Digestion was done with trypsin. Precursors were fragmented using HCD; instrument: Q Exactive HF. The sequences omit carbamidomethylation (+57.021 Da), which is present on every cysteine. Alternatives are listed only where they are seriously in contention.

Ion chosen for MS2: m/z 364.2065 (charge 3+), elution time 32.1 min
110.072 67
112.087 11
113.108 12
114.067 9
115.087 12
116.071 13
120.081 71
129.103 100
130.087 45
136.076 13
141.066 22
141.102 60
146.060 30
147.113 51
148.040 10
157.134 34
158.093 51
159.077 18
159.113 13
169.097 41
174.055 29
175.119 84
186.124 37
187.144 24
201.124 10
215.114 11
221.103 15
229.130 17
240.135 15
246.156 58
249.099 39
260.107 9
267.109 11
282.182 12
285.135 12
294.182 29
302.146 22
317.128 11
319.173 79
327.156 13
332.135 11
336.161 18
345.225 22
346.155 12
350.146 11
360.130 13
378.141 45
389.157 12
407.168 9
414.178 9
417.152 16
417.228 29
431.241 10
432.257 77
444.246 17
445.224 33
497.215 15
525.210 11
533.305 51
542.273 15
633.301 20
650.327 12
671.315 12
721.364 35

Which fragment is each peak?
y1 +R (175.119) | y3 +SG (319.173) | y4 +I (432.257) | y5 +T (533.305) | b2 +KG (186.124) | b3 +C (346.155) | b4 +V (445.224) | y1-NH3 (158.093) | y2-NH3 (215.114) | y3-NH3 (302.146) | y8-H2O(2+) (444.246) | b2-NH3 (169.097) | a4 (417.228) | internal GCV (317.128) | imm(R-NH3) (112.087)

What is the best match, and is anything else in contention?
KGCVITISGR
Confidence: 0.99

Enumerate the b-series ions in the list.
b2, b3 and b4.

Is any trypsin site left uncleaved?
1 altogether: after K1.

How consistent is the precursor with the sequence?
The expected m/z is 364.2061, making the error +1.1 ppm.